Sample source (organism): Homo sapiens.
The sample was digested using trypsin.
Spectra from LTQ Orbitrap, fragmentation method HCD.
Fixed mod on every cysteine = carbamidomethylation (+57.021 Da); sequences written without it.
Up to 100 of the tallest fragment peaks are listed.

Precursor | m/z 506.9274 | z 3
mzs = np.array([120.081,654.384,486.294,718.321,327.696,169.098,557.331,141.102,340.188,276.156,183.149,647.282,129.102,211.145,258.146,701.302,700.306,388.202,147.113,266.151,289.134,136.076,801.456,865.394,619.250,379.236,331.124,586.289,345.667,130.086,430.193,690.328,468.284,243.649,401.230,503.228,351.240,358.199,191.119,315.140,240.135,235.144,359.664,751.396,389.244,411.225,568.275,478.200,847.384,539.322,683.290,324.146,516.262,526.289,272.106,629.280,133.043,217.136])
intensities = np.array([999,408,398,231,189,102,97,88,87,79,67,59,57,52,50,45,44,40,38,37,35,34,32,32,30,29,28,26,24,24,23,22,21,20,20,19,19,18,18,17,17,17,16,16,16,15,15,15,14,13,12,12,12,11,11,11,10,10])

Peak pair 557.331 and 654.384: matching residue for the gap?
Observed 97.053, residue mass 97.053, matched to proline (P).

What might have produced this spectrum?
CKVN[+0.9840]SGAFPAPIEK
Estimated confidence: 98%

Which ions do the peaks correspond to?
147.113: y1 | 276.156: y2 | 389.244: y3 | 486.294: y4 | 243.649: y4++ | 557.331: y5 | 654.384: y6 | 327.696: y6++ | 801.456: y7 | 401.230: y7++ | 289.134: b2 | 388.202: b3 | 503.228: b4 | 647.282: b6 | 324.146: b6++ | 718.321: b7 | 359.664: b7++ | 865.394: b8 | 129.102: y1-H2O | 130.086: y1-NH3 | 258.146: y2-H2O | 468.284: y4-H2O | 539.322: y5-H2O | 272.106: b2-NH3 | 315.140: b6-H2O++ | 700.306: b7-H2O | 847.384: b8-H2O | 133.043: a1 | 690.328: a7 | 141.102: PA-CO internal | 169.098: PA internal | 183.149: PI-CO internal | 211.145: PI internal | 266.151: PAP internal | 331.124: N[+0.9840]SGA internal | 340.188: PIE internal | 379.236: PAPI internal | 411.225: APIE internal | 120.081: F immonium